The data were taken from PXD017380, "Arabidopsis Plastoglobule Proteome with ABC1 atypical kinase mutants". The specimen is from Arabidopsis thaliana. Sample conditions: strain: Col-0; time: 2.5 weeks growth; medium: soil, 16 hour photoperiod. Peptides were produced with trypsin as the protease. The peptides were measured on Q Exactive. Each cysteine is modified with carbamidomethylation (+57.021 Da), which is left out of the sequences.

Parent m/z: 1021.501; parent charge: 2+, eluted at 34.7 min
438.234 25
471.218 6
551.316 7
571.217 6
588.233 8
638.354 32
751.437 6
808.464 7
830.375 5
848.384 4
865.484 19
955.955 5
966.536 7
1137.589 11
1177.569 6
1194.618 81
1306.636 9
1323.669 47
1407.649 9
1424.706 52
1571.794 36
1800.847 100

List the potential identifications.
1) IQGGDFTEGNGTGGISIYGAK (0.99)

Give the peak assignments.
mz,ion
438.234,y4
551.316,y5
638.354,y6
751.437,y7
808.464,y8
865.484,y9
966.536,y10
1137.589,y12
1194.618,y13
1323.669,y14
1424.706,y15
1571.794,y16
1800.847,y19
471.218,b5
848.384,b8
1177.569,y13-NH3
1306.636,y14-NH3
955.955,y20-H2O²⁺
830.375,b8-H2O